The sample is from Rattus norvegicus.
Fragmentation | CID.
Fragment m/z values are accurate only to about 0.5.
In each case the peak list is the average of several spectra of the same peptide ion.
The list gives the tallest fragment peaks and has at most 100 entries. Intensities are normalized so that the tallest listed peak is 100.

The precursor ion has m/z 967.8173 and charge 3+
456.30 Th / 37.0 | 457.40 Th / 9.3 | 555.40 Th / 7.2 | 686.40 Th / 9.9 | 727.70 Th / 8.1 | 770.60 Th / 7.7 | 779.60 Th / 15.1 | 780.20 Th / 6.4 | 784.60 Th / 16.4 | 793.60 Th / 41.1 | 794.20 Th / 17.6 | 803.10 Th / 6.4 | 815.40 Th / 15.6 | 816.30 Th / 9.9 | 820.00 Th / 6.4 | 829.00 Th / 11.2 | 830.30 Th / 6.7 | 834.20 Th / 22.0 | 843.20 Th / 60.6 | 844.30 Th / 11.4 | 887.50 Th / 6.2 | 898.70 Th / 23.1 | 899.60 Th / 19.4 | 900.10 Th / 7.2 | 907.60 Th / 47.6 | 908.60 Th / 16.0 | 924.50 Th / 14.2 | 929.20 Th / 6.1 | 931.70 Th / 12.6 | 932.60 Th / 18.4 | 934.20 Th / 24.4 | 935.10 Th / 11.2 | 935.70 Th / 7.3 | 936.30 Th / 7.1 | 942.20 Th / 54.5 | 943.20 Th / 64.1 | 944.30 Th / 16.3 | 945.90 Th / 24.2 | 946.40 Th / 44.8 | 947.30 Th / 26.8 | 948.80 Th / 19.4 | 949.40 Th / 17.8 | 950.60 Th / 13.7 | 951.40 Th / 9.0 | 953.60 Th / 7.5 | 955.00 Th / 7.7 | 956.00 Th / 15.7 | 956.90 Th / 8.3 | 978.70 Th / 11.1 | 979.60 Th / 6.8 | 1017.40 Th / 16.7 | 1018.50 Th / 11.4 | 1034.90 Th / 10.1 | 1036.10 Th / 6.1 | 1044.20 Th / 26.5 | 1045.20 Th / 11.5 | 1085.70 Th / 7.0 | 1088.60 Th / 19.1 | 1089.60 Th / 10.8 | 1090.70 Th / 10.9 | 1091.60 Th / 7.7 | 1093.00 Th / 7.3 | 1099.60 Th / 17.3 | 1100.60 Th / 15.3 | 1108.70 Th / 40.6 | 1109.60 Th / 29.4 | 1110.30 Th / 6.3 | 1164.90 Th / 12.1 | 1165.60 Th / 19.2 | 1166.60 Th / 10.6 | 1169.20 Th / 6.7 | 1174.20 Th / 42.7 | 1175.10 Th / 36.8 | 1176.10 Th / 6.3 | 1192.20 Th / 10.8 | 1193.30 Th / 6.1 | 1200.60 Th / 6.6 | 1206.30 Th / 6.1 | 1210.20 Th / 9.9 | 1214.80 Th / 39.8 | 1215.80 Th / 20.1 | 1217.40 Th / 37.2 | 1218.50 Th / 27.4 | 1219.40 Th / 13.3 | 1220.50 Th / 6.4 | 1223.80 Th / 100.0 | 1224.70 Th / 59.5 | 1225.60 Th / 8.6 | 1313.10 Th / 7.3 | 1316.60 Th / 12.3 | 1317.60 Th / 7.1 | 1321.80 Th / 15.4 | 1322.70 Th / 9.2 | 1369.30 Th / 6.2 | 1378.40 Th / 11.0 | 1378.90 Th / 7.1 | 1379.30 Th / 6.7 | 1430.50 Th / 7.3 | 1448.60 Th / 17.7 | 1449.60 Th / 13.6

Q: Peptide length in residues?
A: It has 25 residues.

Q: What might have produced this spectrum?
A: ELFESDLDRITEHVEAAMEMVPVLK
Estimated probability: 0.99
Other contenders: none in contention

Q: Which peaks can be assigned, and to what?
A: 456.30 (y_4), 457.40 (y_4 isotope), 555.40 (y_5), 686.40 (y_6), 727.70 (y_13 2+ or y_19 3+), 793.60 (b_13 2+), 815.40 (y_7), 816.30 (y_7 isotope), 834.20 (b_7), 843.20 (b_14 2+), 907.60 (b_15 2+), 943.20 (b_16 2+), 946.40 (y_8), 947.30 (y_8 isotope), 949.40 (b_8), 950.60 (b_8 isotope), 978.70 (b_17 2+), 1017.40 (y_9), 1018.50 (y_9 isotope), 1034.90 (y_18 2+ or b_18-H2O 2+), 1044.20 (b_18 2+), 1088.60 (y_10), 1089.60 (y_10 isotope), 1099.60 (b_19-H2O 2+), 1108.70 (b_19 2+), 1174.20 (b_20 2+), 1192.20 (y_21 2+), 1217.40 (y_11), 1223.80 (b_21 2+), 1316.60 (y_12), 1317.60 (y_12 isotope), 1430.50 (b_12-H2O), 1448.60 (b_12), 1449.60 (b_12 isotope)

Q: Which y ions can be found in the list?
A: y4, y5, y6, y7, y8, y9, y10, y11, y12 and y21.

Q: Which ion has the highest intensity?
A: For m/z 1223.80, the assignment is b_21 2+: the first 21 residues (ELFESDLDRITEHVEAAMEMV), charge 2+.